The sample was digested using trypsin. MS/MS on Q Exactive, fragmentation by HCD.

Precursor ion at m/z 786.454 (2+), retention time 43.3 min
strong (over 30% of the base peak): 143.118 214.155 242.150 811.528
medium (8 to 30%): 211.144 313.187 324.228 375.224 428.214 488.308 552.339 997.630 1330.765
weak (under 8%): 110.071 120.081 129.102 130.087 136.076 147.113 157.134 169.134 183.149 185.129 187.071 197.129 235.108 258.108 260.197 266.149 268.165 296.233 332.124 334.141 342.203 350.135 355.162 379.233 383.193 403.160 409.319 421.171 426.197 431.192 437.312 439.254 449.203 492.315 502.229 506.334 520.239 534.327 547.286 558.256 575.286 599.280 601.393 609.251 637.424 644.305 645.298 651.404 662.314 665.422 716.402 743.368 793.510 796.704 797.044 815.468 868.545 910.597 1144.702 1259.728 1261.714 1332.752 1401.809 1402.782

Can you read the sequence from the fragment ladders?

The precursor ion (m/z 786.454, charge 2+) has a neutral mass of 1570.893 Da.

For the y series, read from the C-terminus and start from water plus a proton (19.018):
y1 147.113: +128.095 = K
y2 260.197: +113.084 = L/I
y3 375.224: +115.027 = D
y4 488.308: +113.084 = L/I
y5 601.393: +113.085 = L/I
y7 811.528: +210.135 = maybe L/I + P; order not shown
y8 910.597: +99.069 = V
y9 997.630: +87.033 = S
y10 1144.702: +147.072 = F
y11 1259.728: +115.026 = D
y12 1330.765: +71.037 = A
y13 1401.809: +71.044 = A
Subtract the last y ion from the whole peptide (MH+): 170.09 = L/I with the terminal +57.02

We read the b series from the N-terminus, starting from a proton (1.007):
b2 242.150: +241.143 = maybe L/I + Q; order not shown
b3 313.187: +71.037 = A
b4 428.214: +115.027 = D
b5 575.286: +147.072 = F
b6 662.314: +87.028 = S

Putting the steps together: [Carbamidomethyl]-LAADFSV{210.135}LLDLK. This is not a full sequence. L stands for leucine or isoleucine, which have the same mass.

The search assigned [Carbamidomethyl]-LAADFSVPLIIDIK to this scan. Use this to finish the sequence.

210.135: PL, 210.137 by calculation
The whole peptide comes to 1570.897 Da, against 1570.893 measured.

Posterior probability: 0.85
What each peak is: 143.118 [a1] | 214.155 [a2] | 242.150 [b2] | 811.528 [y7] | 552.339 [internal PLIID] | 428.214 [b4] | 324.228 [internal PLI] | 313.187 [b3] | 1330.765 [y12] | 488.308 [y4] | 211.144 [internal PL] | 997.630 [y9] | 375.224 [y3] | 260.197 [y2] | 644.305 [b6-H2O] | 1144.702 [y10] | 910.597 [y8] | 197.129 [internal VP] | 1259.728 [y11] | 601.393 [y5] | 120.081 [immonium F] | 437.312 [internal PLII] | 147.113 [y1] | 665.422 [internal PLIIDI] | 342.203 [internal IID] | 575.286 [b5] | 547.286 [a5] | 169.134 [internal VP-CO] | 1401.809 [y13] | 129.102 [y1-H2O] | 258.108 [internal AAD] | 332.124 [internal DFS-H2O] | 183.149 [internal PL-CO] | 187.071 [internal AD] | 350.135 [internal DFS] | 743.368 [b7-H2O] | 130.087 [y1-NH3] | 662.314 [b6] | 334.141 [internal ADF] | 421.171 [internal ADFS] | 235.108 [internal FS] | 449.203 [internal DFSV]